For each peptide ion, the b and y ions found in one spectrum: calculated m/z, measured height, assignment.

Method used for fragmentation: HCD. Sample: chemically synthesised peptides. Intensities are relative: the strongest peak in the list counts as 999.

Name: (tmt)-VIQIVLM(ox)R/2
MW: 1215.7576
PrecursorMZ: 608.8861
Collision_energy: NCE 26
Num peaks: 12
175.119 659 y1
329.239 999 b1
435.238 100 y3
442.323 380 b2
570.381 300 b3
647.391 140 y5
683.465 390 b4
775.449 380 y6
782.534 699 b5
888.534 739 y7
895.618 589 b6
1042.653 300 b7

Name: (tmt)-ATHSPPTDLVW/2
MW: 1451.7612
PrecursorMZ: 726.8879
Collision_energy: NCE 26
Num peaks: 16
205.097 50 y1
304.166 60 y2
362.203 10 b5 2+
402.255 20 b2
461.253 30 b7 2+
518.767 669 b8 2+
539.314 110 b3
575.309 999 b9 2+
624.843 539 b10 2+
626.346 320 b4
827.430 120 y7
914.462 10 y8
921.499 20 b7
1036.526 70 b8
1149.610 80 b9
1248.679 40 b10

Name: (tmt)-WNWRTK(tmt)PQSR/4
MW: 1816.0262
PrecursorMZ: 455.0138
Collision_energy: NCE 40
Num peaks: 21
175.119 729 y1
244.135 130 y4 2+
262.151 140 y2
390.210 130 y3
416.250 330 b1
422.764 230 y5 2+
429.921 70 y8 3+
436.740 100 b4 2+
444.264 240 b6 3+
467.935 70 y9 3+
473.288 559 y6 2+
476.615 20 b7 3+
487.262 999 y4
519.301 90 b8 3+
530.292 829 b2
548.312 280 b9 3+
644.378 50 y8 2+
701.399 90 y9 2+
716.372 250 b3
945.568 20 y6
973.521 60 b5

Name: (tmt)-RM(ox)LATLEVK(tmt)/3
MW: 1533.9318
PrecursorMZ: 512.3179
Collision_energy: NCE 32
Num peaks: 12
267.157 100 b2 2+
359.218 100 b4 2+
376.276 999 y1
409.741 250 b5 2+
466.283 150 b6 2+
475.344 949 y2
530.805 300 b7 2+
580.339 100 b8 2+
604.387 849 y3
717.471 300 y4
818.518 150 y5
889.556 100 y6

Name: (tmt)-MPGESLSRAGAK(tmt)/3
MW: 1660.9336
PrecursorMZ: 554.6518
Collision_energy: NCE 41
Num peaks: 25
361.211 659 b1
366.240 20 y5 2+
376.276 200 y1
409.756 30 y6 2+
447.313 100 y2
458.263 10 b2
466.298 20 y7 2+
504.334 360 y3
509.814 240 y8 2+
515.285 90 b3
544.292 70 b8 2+
574.335 30 y9 2+
575.371 380 y4
602.846 70 y10 2+
608.321 10 b10 2+
643.840 20 b11 2+
644.328 240 b4
651.372 999 y11 2+
731.360 240 b5
818.505 10 y6
844.444 60 b6
931.476 30 b7
1018.621 10 y8
1204.685 10 y10
1301.737 40 y11

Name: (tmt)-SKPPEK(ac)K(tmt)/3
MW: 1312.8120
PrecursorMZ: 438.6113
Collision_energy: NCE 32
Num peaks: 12
271.679 20 b3 2+
273.694 20 y2 2+
320.205 20 b4 2+
376.276 160 y1
384.726 20 b5 2+
386.742 290 y4 2+
435.268 999 y5 2+
445.297 779 b2
469.779 20 b6 2+
546.381 110 y2
675.424 50 y3
772.477 160 y4

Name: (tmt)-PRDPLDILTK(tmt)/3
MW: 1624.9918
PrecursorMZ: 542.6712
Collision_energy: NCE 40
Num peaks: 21
242.166 70 b2 2+
299.679 490 b3 2+
348.206 40 b4 2+
376.276 230 y1
404.748 70 b5 2+
462.261 999 b6 2+
466.305 20 y6 2+
477.323 500 y2
483.324 20 b2
518.803 80 b7 2+
575.345 40 b8 2+
590.407 280 y3
598.351 70 b3
695.404 10 b4
703.492 190 y4
808.488 20 b5
818.518 70 y5
923.515 260 b6
1028.655 60 y7
1036.599 50 b7
1149.683 10 b8

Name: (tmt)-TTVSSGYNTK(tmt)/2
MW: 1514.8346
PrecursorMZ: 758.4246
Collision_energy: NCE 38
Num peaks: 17
331.218 529 b1
376.276 999 y1
432.266 709 b2
477.323 330 y2
531.334 589 b3
591.366 400 y3
618.366 450 b4
705.398 190 b5
754.430 170 y4
762.419 280 b6
811.451 370 y5
898.483 390 y6
925.483 310 b7
985.515 739 y7
1039.526 220 b8
1084.584 160 y8
1185.631 210 y9

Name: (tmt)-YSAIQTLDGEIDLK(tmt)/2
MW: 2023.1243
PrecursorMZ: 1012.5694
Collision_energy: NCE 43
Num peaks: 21
376.276 500 y1
393.234 519 b1
480.266 809 b2
489.360 889 y2
551.303 999 b3
604.387 210 y3
664.387 430 b4
717.471 90 y4
792.445 290 b5
846.513 20 y5
893.493 120 b6
903.535 190 y6
1006.577 30 b7
1018.562 60 y7
1121.604 100 b8
1131.646 20 y8
1178.625 30 b9
1232.694 20 y9
1307.668 30 b10
1360.752 20 y10
1535.779 10 b12

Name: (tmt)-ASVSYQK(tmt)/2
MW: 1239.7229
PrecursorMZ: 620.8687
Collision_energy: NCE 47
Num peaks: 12
301.207 609 b1
376.276 549 y1
388.239 999 b2
487.308 470 b3
504.334 300 y2
574.340 519 b4
667.398 170 y3
737.403 120 b5
754.430 320 y4
853.498 60 y5
865.462 60 b6
940.530 100 y6

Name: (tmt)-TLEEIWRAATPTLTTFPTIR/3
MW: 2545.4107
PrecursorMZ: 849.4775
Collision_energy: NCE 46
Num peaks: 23
175.119 749 y1
288.203 130 y2
331.218 410 b1
389.251 30 y3
444.302 240 b2
486.303 300 y4
573.345 559 b3
579.329 90 b7 2+
633.372 130 y5
650.367 90 b9 2+
700.890 170 b10 2+
702.387 999 b4
734.420 100 y6
799.941 110 b12 2+
815.471 559 b5
835.467 110 y7
856.483 50 b13 2+
907.006 40 b14 2+
948.551 80 y8
1001.551 50 b6
1049.599 50 y9
1146.652 120 y10
1318.737 40 y12